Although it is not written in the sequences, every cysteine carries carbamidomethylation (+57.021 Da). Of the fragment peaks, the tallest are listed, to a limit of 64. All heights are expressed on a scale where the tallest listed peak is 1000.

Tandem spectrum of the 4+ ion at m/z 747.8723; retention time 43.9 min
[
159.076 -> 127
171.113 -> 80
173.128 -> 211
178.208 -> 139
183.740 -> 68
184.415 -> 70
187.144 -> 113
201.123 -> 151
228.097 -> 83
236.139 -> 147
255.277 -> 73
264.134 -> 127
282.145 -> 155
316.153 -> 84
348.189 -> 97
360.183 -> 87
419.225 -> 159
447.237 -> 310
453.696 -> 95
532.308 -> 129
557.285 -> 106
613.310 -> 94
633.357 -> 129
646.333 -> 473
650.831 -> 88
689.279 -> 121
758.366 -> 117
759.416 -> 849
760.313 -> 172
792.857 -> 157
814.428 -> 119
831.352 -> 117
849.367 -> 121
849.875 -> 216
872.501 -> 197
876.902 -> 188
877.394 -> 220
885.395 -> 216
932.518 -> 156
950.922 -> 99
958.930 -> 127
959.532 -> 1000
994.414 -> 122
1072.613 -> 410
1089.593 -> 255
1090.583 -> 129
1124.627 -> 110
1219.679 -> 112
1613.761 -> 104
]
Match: (ac)-EKDYEAAYKESLDNAFISIIAQHYK (low)
Measured neutral mass: 2987.460 Da
Fragment matches: [(447.24, "y3"), (646.33, "y5"), (759.42, "y6"), (872.50, "y7"), (959.53, "y8"), (1072.61, "y9"), (1219.68, "y10"), (849.37, "b7"), (792.86, "b13 2+"), (849.88, "b14 2+"), (885.40, "b15 2+"), (958.93, "b16 2+"), (557.29, "y4-H2O"), (282.15, "b2-H2O"), (689.28, "b5-H2O"), (760.31, "b6-H2O"), (831.35, "b7-H2O"), (994.41, "b8-H2O"), (173.13, "internal SL-CO"), (201.12, "internal SL"), (316.15, "internal SLD")]

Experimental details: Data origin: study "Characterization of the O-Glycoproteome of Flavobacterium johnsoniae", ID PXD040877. Biological source: Flavobacterium johnsoniae UW101. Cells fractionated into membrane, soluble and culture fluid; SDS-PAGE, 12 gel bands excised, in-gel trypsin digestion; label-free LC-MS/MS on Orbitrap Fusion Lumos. Sample conditions: strain: UW101; extract: SDS-PAGE gel bands, trypsin digest. Proteins were digested with trypsin. The instrument was Orbitrap Fusion Lumos.